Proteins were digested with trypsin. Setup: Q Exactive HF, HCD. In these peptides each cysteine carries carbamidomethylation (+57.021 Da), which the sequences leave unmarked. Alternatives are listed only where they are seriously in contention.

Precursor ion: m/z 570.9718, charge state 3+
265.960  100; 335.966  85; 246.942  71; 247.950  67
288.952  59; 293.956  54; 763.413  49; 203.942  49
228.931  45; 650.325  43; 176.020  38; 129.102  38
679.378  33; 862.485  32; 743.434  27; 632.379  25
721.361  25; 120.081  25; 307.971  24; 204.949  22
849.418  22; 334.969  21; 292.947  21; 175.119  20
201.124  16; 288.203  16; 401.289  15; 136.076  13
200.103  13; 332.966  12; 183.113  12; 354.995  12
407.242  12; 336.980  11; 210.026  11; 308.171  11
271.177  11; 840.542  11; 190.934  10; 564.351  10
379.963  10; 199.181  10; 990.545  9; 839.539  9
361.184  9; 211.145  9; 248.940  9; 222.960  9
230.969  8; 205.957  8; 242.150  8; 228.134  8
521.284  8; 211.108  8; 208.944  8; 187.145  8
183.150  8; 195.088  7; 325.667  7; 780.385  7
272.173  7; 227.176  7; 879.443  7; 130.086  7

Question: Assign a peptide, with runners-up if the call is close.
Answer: HGIVNEAQVMESLKR
Conf.: almost certain, 98%
Not ruled out: none

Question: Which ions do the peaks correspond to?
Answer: y1 (175.119); y5 (632.379); y6 (763.413); y7 (862.485); y8 (990.545); b2 (195.088); b3 (308.171); b4 (407.242); b5 (521.284); b6 (650.325); b6++ (325.667); b7 (721.361); b7++ (361.184); b8 (849.418)

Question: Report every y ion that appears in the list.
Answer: y1, y5, y6, y7 and y8.

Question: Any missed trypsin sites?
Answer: The missed-cleavage count is 1, with no cut after K14.